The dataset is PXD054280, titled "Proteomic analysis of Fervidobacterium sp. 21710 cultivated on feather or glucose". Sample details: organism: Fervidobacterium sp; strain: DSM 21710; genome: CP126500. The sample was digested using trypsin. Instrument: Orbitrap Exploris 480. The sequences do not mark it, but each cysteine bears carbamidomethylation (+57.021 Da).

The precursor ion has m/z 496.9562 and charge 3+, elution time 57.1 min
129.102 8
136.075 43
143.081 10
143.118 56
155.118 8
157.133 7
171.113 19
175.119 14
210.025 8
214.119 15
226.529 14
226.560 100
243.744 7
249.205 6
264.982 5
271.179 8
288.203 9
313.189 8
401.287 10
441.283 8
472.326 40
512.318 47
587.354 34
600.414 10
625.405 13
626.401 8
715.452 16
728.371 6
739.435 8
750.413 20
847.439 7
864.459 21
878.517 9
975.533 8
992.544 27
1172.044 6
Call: KAVAAAINYDALIR
Confidence: 99%
Other possibilities: n/a
Mods: none
Error: +0.5 ppm
Explained intensity: 59%
Neutral mass: 1487.847 Da
Fragment ions: imm(Y) = 136.075, internal AA = 143.081, internal AV-CO = 143.118, internal AV = 171.113, y1 = 175.119, internal AAA = 214.119, y2-NH3 = 271.179, y2 = 288.203, internal AVAA = 313.189, y3 = 401.287, b5 = 441.283, y4 = 472.326, b6 = 512.318, y5 = 587.354, b7 = 625.405, y6 = 750.413, y7-NH3 = 847.439, y7 = 864.459